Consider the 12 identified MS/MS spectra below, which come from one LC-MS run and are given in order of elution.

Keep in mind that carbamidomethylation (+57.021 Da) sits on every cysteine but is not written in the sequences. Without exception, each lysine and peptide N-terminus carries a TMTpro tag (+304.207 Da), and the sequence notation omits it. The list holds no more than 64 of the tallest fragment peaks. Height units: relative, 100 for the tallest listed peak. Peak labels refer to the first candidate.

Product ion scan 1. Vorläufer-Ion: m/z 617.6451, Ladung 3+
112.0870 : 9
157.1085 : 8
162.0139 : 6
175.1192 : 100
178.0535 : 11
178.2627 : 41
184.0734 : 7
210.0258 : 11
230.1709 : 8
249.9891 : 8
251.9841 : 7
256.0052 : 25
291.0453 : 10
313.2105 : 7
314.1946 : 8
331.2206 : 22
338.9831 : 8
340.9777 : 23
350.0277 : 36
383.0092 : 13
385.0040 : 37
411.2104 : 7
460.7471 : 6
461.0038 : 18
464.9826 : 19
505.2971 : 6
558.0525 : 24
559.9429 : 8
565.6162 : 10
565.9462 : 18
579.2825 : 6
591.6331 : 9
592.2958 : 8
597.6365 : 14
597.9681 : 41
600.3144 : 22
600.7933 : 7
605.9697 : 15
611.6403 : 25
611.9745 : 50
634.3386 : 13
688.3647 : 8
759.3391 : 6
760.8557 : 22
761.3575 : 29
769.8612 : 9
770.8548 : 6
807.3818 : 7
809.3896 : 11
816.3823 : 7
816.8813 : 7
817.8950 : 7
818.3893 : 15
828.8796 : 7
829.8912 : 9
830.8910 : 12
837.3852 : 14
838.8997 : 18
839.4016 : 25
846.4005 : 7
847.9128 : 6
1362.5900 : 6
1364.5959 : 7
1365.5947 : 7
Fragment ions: 175.1192 y(1), 611.9745 parent-NH3+++, 761.3575 b(10)++ iso1, 611.6403 parent-H2O+++, 839.4016 b(11)++ iso1, 760.8557 b(10)++, 331.2206 y(2), 838.8997 b(11)++, 634.3386 b(3), 112.0870 immonium R-NH3, 157.1085 y(1)-H2O, 314.1946 y(2)-NH3, 313.2105 y(2)-H2O, 505.2971 b(2)
Proposed peptide: AEEERVEEEDRR - 90%
Chemical formula: C68[13C]7H124N22[15N]2O30 | Observed mass: 1849.913 Da | Residues whose order the peaks leave open: A1-E2, E4-D10

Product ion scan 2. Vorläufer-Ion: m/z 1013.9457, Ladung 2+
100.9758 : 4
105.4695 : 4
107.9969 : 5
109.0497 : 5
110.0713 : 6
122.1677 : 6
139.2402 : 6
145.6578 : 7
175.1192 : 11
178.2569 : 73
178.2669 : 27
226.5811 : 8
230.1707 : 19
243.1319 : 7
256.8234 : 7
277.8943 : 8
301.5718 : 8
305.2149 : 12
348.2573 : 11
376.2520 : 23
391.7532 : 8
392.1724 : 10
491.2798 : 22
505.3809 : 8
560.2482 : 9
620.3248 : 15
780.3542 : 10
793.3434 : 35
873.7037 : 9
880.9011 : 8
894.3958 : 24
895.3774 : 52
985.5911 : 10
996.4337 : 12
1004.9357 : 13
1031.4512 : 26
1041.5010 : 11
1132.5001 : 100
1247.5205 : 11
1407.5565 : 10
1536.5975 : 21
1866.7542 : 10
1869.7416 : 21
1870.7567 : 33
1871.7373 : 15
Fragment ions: 1132.5001 y(10), 895.3774 b(5), 793.3434 y(7), 1031.4512 y(9), 894.3958 y(8), 376.2520 b(1), 491.2798 b(2), 1536.5975 y(13), 620.3248 b(3), 1004.9357 parent-H2O++, 996.4337 b(6), 305.2149 whole tag, 175.1192 y(1), 348.2573 a(1), 1247.5205 y(11), 392.1724 y(3), 780.3542 b(4), 1407.5565 y(12), 110.0713 immonium H
Proposed peptide: ADECDTHTGACLGCR - 99%
Chemical formula: C72[13C]7H128N24[15N]2O30S3 | Observed mass: 2025.877 Da | Residues whose order the peaks leave open: G9-L12, G13-C14

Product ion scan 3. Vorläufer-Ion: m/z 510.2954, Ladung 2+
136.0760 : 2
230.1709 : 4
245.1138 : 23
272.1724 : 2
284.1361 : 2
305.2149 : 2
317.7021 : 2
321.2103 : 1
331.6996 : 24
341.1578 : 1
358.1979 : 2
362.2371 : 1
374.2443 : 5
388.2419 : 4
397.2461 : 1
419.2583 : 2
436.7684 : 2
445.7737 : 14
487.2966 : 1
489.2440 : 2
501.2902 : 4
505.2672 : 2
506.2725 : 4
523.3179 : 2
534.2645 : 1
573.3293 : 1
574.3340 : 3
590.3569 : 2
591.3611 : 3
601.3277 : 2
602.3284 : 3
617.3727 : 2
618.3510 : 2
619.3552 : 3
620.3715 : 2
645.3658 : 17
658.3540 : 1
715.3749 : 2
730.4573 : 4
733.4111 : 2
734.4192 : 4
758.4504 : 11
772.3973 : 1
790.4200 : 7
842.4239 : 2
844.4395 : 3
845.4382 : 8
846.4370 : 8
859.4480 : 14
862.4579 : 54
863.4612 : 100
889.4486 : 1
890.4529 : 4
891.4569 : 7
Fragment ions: 331.6996 b(4)++, 245.1138 y(2), 645.3658 b(4)-NH3, 758.4504 b(5)-NH3, 388.2419 b(5)++, 501.2902 parent-H2O++, 419.2583 b(2), 601.3277 y(5), 358.1979 y(3), 305.2149 whole tag, 436.7684 b(6)++, 362.2371 b(1), 658.3540 y(6)
Proposed peptide: GGSRLPE - 95%
Chemical formula: C37[13C]7H75N11[15N]2O14 | Observed mass: 1018.576 Da | Residues whose order the peaks leave open: S3-R4

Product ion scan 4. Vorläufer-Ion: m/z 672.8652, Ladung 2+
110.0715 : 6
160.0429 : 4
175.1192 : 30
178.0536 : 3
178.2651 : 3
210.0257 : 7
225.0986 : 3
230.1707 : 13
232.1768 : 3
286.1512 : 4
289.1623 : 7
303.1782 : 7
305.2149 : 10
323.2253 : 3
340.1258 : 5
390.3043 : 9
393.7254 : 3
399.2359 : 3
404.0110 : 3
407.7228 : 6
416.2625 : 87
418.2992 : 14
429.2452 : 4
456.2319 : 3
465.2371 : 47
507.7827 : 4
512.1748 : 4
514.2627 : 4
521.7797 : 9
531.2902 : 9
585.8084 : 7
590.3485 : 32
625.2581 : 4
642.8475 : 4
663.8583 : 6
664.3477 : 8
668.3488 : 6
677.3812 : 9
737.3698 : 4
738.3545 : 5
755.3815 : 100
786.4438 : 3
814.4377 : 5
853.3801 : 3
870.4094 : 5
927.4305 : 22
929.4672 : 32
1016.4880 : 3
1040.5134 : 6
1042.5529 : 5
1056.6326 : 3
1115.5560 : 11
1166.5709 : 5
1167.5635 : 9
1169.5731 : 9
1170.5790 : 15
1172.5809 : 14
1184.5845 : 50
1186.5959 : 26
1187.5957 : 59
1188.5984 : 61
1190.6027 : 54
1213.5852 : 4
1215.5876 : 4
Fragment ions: 755.3815 y(6), 416.2625 y(3), 465.2371 b(6)++, 590.3485 b(3), 929.4672 b(6), 175.1192 y(1), 927.4305 y(8), 418.2992 b(1), 305.2149 whole tag, 531.2902 y(4), 677.3812 b(4), 521.7797 b(7)++, 390.3043 a(1), 664.3477 parent-NH3++, 585.8084 b(8)++, 303.1782 y(2), 668.3488 y(5), 663.8583 parent-H2O++, 407.7228 b(5)++, 110.0715 immonium H, 814.4377 b(5), 738.3545 y(6)-NH3, 870.4094 y(7), 340.1258 internal DSH, 1042.5529 b(7), 286.1512 y(2)-NH3, 514.2627 y(4)-NH3, 737.3698 y(6)-H2O, 399.2359 y(3)-NH3, 853.3801 y(7)-NH3, 456.2319 b(6)-H2O++, 225.0986 internal SH, 786.4438 a(5)
Proposed peptide: LGDSHDLQR - 99%
Chemical formula: C50[13C]7H94N16[15N]2O19 | Observed mass: 1343.716 Da | Residues whose order the peaks leave open: none

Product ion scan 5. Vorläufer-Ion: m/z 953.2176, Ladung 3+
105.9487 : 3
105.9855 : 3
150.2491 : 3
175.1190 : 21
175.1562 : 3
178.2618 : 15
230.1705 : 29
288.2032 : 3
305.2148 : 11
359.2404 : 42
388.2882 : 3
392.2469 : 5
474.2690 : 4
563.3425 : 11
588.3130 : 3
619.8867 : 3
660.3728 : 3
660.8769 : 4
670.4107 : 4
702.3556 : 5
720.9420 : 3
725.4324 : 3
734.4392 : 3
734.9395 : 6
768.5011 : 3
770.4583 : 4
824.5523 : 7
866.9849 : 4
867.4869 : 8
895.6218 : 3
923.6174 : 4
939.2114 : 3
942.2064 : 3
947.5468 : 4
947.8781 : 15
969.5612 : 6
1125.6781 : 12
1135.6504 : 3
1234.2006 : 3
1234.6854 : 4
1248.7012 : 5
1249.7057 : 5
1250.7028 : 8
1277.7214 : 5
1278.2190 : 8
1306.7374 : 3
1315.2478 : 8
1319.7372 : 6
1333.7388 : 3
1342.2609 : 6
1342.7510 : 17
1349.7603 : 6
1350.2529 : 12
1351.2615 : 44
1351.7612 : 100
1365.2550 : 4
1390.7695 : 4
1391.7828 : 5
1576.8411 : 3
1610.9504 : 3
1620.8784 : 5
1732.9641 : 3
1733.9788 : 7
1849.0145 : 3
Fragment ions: 359.2404 y(3), 175.1190 y(1), 1342.7510 b(17)++ iso1, 1125.6781 b(5), 563.3425 b(5)++, 305.2148 whole tag, 867.4869 y(13)++ iso1, 824.5523 b(2), 1319.7372 y(9), 1342.2609 b(17)++, 734.9395 b(8)++ iso1, 1391.7828 y(10) iso1, 1249.7057 y(8) iso1, 702.3556 y(6), 392.2469 b(1), 1248.7012 y(8), 670.4107 b(7)++, 947.5468 parent-NH3+++, 866.9849 y(13)++, 474.2690 y(4), 923.6174 b(3), 660.8769 y(9)++ iso1, 1390.7695 y(10), 734.4392 b(8)++, 619.8867 b(6)++, 1732.9641 y(13), 588.3130 y(5), 288.2032 y(2), 725.4324 b(8)-H2O++, 895.6218 a(3), 660.3728 y(9)++
Proposed peptide: SKVSDLTQAANKNNDALR - 99%
Chemical formula: C103[13C]21H212N30[15N]6O39 | Observed mass: 2856.631 Da | Residues whose order the peaks leave open: S4-D5, N11-K12

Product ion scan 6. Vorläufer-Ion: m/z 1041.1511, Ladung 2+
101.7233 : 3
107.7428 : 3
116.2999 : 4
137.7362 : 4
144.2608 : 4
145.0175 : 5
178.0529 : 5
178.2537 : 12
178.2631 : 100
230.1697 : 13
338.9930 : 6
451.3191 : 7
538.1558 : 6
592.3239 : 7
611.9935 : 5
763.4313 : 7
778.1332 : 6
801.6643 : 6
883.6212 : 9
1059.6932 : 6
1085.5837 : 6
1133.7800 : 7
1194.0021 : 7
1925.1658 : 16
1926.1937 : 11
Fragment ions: 883.6212 y(2), 592.3239 b(3), 451.3191 y(1), 1085.5837 b(8)
Proposed peptide: TADGIVSHLKK - 90%
Chemical formula: C75[13C]21H164N18[15N]6O25 | Observed mass: 2080.288 Da | Residues whose order the peaks leave open: T1-D3, G4-H8

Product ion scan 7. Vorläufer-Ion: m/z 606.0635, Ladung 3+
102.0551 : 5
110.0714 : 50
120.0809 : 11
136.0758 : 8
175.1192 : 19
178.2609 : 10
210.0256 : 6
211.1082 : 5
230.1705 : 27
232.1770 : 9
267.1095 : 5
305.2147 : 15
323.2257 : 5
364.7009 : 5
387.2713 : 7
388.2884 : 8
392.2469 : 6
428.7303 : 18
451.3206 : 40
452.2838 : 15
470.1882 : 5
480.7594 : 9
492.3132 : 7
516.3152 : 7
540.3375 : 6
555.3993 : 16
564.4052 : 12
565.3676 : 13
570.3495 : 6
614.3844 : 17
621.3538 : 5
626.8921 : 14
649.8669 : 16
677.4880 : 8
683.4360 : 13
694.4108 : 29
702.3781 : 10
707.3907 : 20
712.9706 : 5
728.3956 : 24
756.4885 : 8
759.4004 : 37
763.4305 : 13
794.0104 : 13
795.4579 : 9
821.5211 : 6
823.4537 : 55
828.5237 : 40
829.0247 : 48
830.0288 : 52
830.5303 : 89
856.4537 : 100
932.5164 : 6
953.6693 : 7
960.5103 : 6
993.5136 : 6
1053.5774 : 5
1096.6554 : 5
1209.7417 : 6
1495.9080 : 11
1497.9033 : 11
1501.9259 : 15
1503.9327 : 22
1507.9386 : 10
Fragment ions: 451.3206 y(1), 707.3907 b(4), 555.3993 y(4)++, 305.2147 whole tag, 626.8921 b(6)++, 683.4360 b(7)++, 564.4052 y(2), 677.4880 y(3), 392.2469 b(1), 570.3495 b(5)++, 712.9706 y(7)++
Proposed peptide: STVDKLIK - 90%
Chemical formula: C64[13C]21H149N13[15N]6O22 | Observed mass: 1815.169 Da | Residues whose order the peaks leave open: T2-D4

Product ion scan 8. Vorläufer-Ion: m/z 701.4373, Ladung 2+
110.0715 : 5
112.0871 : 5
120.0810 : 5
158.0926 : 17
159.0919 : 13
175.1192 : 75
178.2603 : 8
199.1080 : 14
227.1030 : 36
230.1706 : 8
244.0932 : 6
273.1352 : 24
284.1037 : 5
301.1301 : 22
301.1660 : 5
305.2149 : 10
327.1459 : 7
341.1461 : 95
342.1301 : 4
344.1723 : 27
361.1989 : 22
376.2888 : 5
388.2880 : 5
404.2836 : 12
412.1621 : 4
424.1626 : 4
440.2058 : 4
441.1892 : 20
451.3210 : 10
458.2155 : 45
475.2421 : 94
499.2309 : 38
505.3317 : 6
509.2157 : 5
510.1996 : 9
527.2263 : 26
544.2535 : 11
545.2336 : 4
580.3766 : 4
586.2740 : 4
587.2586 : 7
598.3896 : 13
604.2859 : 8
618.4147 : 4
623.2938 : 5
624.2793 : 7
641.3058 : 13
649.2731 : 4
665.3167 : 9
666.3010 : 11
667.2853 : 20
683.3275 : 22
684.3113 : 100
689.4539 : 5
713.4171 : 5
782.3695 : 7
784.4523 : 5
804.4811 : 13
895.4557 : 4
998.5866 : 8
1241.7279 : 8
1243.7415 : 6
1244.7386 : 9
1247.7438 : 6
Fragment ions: 598.3896 y(2), 804.4811 b(5), 404.2836 b(1), 305.2149 whole tag, 451.3210 y(1), 998.5866 y(6), 505.3317 b(2), 376.2888 a(1), 784.4523 y(4), 120.0810 immonium F, 689.4539 b(4), 713.4171 y(3), 618.4147 b(3), 580.3766 y(2)-H2O
Proposed peptide: VTLADFK - 90%
Chemical formula: C53[13C]14H110N10[15N]4O17 | Observed mass: 1400.860 Da | Residues whose order the peaks leave open: none

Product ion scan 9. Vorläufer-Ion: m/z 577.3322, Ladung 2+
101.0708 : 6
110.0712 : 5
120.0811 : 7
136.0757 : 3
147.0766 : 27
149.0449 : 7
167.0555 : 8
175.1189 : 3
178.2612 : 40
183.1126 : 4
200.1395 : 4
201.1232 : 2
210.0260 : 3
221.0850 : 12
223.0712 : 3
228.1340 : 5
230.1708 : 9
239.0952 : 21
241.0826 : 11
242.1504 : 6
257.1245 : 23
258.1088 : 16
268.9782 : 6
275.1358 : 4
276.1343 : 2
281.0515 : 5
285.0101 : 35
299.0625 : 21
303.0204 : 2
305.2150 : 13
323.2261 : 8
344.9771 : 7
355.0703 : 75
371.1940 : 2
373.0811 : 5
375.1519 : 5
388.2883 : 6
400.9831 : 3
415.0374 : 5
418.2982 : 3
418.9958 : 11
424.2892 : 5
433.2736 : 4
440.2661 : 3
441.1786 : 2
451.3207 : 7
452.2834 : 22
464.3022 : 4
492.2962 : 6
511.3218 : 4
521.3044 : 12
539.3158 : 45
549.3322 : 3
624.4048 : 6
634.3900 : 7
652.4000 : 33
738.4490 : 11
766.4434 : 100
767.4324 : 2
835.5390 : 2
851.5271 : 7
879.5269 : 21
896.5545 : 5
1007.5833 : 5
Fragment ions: 766.4434 b(4), 539.3158 b(2), 652.4000 b(3), 147.0766 y(1), 257.1245 y(2)-H2O, 452.2834 b(1), 879.5269 b(5), 258.1088 y(2)-NH3, 305.2150 whole tag, 521.3044 b(2)-H2O, 738.4490 a(4), 634.3900 b(3)-H2O, 120.0811 immonium F, 851.5271 a(5), 624.4048 a(3), 101.0708 immonium Q, 242.1504 internal LQ, 424.2892 a(1), 1007.5833 b(6), 228.1340 internal LN, 183.1126 internal SL-H2O, 275.1358 y(2), 200.1395 internal LN-CO, 511.3218 a(2), 201.1232 internal SL, 371.1940 y(3)-NH3
Proposed peptide: FSLNLQQ - 99%
Chemical formula: C46[13C]7H85N11[15N]2O15 | Observed mass: 1152.650 Da | Residues whose order the peaks leave open: none

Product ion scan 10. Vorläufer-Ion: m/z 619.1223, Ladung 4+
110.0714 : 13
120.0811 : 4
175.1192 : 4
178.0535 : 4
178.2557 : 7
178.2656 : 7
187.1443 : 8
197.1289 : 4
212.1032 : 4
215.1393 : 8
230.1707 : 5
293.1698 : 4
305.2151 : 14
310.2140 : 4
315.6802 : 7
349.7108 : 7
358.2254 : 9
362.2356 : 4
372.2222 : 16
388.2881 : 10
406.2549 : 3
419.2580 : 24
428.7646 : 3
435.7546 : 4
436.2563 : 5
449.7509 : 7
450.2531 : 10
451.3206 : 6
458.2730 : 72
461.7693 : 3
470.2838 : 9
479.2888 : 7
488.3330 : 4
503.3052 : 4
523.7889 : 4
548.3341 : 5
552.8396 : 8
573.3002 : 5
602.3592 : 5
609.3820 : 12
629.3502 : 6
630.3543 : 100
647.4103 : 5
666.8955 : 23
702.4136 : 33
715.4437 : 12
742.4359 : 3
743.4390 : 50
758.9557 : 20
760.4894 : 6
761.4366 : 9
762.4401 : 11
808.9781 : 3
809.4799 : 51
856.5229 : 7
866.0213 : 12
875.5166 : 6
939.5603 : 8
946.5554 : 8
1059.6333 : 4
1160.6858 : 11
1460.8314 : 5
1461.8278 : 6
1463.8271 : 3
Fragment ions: 630.3543 b(4), 458.2730 y(4), 809.4799 y(12)++, 743.4390 b(5), 702.4136 y(10)++, 419.2580 b(2), 666.8955 y(9)++, 758.9557 y(11)++, 305.2151 whole tag, 715.4437 a(5), 866.0213 y(13)++, 609.3820 y(8)++, 215.1393 internal IT, 552.8396 y(7)++, 187.1443 internal IT-CO, 939.5603 b(7)-H2O, 856.5229 b(6), 760.4894 internal DIVK, 602.3592 a(4), 573.3002 y(5), 647.4103 internal VKD, 548.3341 internal KD, 175.1192 y(1), 212.1032 internal PN, 197.1289 internal PV, 362.2356 b(1), 503.3052 y(6)++
Proposed peptide: GGPNIITLADIVKDPVSR - 99%
Chemical formula: C98[13C]14H191N25[15N]4O32 | Observed mass: 2472.460 Da | Residues whose order the peaks leave open: P3-N4, P15-S17

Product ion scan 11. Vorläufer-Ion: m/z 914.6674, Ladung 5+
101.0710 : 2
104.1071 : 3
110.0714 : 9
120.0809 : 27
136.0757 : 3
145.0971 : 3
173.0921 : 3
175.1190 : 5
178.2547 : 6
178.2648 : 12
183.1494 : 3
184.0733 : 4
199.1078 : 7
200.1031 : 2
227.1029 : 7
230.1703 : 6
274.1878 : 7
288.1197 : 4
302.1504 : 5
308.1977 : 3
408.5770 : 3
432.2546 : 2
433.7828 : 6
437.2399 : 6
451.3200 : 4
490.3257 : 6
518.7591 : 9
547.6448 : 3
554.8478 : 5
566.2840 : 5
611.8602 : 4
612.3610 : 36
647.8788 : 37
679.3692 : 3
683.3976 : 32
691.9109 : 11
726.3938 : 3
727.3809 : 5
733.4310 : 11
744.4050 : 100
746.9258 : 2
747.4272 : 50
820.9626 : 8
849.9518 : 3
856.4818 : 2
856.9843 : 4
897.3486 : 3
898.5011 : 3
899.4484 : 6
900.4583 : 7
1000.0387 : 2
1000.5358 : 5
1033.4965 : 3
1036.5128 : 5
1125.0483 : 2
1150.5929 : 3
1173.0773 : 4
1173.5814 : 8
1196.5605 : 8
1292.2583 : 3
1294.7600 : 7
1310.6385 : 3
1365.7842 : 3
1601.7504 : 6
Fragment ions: 744.4050 y(6), 747.4272 b(8)++, 647.8788 b(6)++, 612.3610 b(5)++, 683.3976 b(7)++, 120.0809 immonium F, 110.0714 immonium H, 1173.5814 y(20)++ iso1, 820.9626 b(9)++, 1196.5605 y(10), 274.1878 y(2), 227.1029 internal PE, 1294.7600 b(6), 199.1078 internal PE-CO, 490.3257 b(3)++, 437.2399 internal EPPL, 433.7828 b(2)++, 554.8478 b(4)++, 566.2840 internal PPLEE, 1000.5358 b(13)++ iso1, 175.1190 y(1), 727.3809 y(6)-NH3, 288.1197 internal TAD, 856.9843 b(10)++ iso1, 1173.0773 y(20)++, 173.0921 internal AT, 136.0757 immonium Y, 679.3692 internal PPLEEL, 1033.4965 y(9), 726.3938 y(6)-H2O, 1365.7842 b(7), 145.0971 internal AT-CO, 308.1977 internal PPL, 200.1031 internal AQ, 1000.0387 b(13)++, 856.4818 b(10)++, 101.0710 immonium Q
Proposed peptide: KEIEDAAQFATADPEPPLEELGYHIYSSDPPFEVR - 90%
Chemical formula: C195[13C]14H312N44[15N]4O66 | Observed mass: 4568.301 Da | Residues whose order the peaks leave open: K1-E2, T11-D13, P14-E15, P16-I25, S27-D29, P30-E33

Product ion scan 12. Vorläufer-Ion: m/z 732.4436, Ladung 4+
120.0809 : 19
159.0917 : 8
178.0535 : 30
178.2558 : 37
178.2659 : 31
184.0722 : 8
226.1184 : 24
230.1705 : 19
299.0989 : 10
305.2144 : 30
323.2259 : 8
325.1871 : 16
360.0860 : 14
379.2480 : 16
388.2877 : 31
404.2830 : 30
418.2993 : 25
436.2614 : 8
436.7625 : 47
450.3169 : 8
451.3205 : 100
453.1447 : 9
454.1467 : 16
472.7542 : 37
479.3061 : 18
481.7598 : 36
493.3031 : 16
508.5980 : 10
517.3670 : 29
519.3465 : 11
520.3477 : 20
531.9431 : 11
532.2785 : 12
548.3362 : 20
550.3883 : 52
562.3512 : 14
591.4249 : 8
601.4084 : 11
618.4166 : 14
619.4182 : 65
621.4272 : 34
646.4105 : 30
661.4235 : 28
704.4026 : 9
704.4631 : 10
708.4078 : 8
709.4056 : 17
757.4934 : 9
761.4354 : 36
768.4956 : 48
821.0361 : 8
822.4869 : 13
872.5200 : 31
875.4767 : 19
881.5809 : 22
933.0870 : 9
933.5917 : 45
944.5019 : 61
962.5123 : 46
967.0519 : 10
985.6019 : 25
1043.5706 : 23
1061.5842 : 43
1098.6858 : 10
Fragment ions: 451.3205 y(1), 944.5019 b(6)-H2O, 550.3883 y(2), 768.4956 y(4), 962.5123 b(6), 933.5917 y(11)++, 1061.5842 b(7), 761.4354 b(4), 621.4272 y(3), 872.5200 internal PQVKD, 305.2144 whole tag, 404.2830 b(1), 646.4105 b(3), 517.3670 b(2), 661.4235 internal KDI, 985.6019 internal PQVKDI, 226.1184 internal PQ, 1043.5706 b(7)-H2O, 881.5809 y(5), 548.3362 internal KD, 875.4767 b(5), 120.0809 immonium F, 325.1871 internal VPQ, 618.4166 a(3), 967.0519 b(12)++, 757.4934 internal PQVK, 821.0361 y(9)++
Proposed peptide: VLEDNSVPQVKDIIFAVK - 99%
Chemical formula: C116[13C]21H227N25[15N]6O37 | Observed mass: 2925.745 Da | Residues whose order the peaks leave open: P8-Q9, V10-D12

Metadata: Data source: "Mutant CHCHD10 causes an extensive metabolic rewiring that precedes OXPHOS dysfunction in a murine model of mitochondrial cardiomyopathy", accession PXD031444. Origin (species): Mus musculus. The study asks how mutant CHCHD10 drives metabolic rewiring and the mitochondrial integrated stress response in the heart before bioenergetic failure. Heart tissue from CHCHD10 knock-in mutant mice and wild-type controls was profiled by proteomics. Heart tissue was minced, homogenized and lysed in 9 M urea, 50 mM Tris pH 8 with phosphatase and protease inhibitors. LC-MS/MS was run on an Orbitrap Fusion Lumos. Enzyme: trypsin. Fragmentation was carried out by HCD, with Orbitrap Fusion Lumos as the instrument.